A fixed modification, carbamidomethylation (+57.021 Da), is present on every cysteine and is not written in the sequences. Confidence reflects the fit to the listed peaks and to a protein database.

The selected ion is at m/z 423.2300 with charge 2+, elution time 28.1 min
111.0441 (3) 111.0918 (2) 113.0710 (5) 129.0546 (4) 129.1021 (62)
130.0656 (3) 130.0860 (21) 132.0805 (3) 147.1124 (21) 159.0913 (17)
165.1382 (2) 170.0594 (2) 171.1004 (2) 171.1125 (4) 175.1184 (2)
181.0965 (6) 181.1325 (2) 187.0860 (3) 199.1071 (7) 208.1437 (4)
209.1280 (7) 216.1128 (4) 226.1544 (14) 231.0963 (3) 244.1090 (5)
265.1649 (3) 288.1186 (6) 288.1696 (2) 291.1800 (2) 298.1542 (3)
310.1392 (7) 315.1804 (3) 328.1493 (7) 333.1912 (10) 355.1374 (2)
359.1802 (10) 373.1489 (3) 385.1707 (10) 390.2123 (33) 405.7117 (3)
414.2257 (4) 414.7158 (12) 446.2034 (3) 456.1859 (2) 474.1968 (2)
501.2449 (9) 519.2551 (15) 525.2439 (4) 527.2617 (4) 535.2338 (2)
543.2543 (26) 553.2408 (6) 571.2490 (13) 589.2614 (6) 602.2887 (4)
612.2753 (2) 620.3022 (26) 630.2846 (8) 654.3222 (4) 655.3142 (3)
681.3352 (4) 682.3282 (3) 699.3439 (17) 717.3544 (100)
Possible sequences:
  KPTEGWK: 99%
Mods: none
Calculated monoisotopic mass: 844.4443 Da
Mass error: +1.4 ppm
Protein match: Phostensin (PPP1R18, Q6NYC8)
Protein positions: 327-333
Taxon: Homo sapiens
Measured neutral mass: 844.445 Da
Order taken from the database: none
Assigned peaks: y1-H2O at 129.1021; y1-NH3 at 130.0860; y1 at 147.1124; immonium W at 159.0913; internal PT-CO at 171.1125; internal PT-H2O at 181.0965; internal PT at 199.1071; b2-H2O at 208.1437; b2-NH3 at 209.1280; internal GW-CO at 216.1128; b2 at 226.1544; internal TE at 231.0963; internal GW at 244.1090; internal TEG at 288.1186; internal PTE-H2O at 310.1392; y2-H2O at 315.1804; internal PTE at 328.1493; y2 at 333.1912; internal EGW-H2O at 355.1374; y6²⁺ at 359.1802; internal EGW at 373.1489; internal PTEG at 385.1707; y3 at 390.2123; precursor-H2O²⁺ at 414.2257; precursor-NH3²⁺ at 414.7158; internal TEGW at 474.1968; y4-H2O at 501.2449; y4 at 519.2551; internal PTEGW at 571.2490; y5-H2O at 602.2887; y5 at 620.3022; b6-H2O at 681.3352; b6 at 699.3439; y6 at 717.3544

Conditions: This sample is of Homo sapiens origin. Which fragmentation method? HCD.